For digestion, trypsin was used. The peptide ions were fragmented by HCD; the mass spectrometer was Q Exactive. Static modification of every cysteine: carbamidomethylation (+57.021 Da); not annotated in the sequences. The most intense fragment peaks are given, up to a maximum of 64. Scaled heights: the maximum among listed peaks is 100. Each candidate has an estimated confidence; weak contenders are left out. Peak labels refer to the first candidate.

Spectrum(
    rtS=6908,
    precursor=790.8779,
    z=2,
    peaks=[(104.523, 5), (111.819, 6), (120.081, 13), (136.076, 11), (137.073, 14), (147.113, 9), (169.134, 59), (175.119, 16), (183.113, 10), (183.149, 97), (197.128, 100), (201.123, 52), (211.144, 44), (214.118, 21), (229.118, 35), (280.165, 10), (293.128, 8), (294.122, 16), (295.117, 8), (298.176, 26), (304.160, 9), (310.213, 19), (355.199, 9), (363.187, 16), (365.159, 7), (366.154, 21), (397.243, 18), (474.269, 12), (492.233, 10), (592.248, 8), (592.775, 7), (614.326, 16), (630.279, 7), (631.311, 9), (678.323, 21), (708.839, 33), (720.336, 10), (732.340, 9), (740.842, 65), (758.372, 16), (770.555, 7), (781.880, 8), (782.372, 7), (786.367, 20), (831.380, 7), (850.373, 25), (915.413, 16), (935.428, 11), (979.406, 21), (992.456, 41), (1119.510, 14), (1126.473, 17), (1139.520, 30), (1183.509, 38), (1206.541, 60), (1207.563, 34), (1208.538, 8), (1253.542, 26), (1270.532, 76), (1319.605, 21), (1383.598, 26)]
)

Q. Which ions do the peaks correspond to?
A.
mz,ion
147.11,y1 +K
363.19,y3 +SE
492.23,y4 +E
720.34,y6 +DL
935.43,y8 +SQ
992.46,y9 +G
1139.52,y10 +F
1253.54,y11 +N
229.12,b2 +EV
831.38,y7-NH3
201.12,a2
781.88,parent-H2O^2
782.37,parent-NH3^2
120.08,immonium F

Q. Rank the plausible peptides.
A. EVVNFGSQDLESEK (99%)

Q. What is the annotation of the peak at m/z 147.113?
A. m/z 147.113 is due to y1, that is, the last residue (K), charge 1+.

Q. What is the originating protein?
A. Eukaryotic translation initiation factor 3 subunit A (LOC112277869, A0A2K1ICN3), residues 504 to 517 (other genes whose proteins hold it: 1).

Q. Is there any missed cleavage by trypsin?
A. Zero missed sites.